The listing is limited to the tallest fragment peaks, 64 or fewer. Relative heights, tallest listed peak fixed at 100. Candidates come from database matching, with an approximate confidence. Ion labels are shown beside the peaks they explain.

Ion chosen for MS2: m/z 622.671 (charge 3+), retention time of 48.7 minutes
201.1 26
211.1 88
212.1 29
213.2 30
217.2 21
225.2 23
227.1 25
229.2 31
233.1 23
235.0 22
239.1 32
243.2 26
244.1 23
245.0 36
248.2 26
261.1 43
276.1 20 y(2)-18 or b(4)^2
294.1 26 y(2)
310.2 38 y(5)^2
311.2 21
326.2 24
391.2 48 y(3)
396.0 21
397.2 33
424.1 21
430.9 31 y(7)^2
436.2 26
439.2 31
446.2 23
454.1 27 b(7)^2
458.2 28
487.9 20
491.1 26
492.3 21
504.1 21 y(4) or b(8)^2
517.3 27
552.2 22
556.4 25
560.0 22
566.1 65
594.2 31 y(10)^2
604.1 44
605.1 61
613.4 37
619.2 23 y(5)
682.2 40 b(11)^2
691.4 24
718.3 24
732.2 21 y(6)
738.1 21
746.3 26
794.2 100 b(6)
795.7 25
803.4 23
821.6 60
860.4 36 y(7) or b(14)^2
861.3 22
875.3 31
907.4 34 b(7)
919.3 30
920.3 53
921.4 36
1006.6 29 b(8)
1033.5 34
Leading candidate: RETYEDIVKLDLPFK
How sure: very strong
Elemental formula: C86H136N20O26; Calculated monoisotopic mass: 1864.9935 Da; Explained intensity: 26%; Order taken from the database: R1-E5, F14-K15

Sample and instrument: Biological source: Bacillus subtilis subsp. subtilis NCIB 3610 = ATCC 6051 = DSM 10. The sample: strain: NCIB 3610; material: pellicle biofilm cells; time: 28 h. Proteolysis was carried out with trypsin. Which fragmentation method? HCD. The fragment scans are low resolution (about ±0.5 m/z).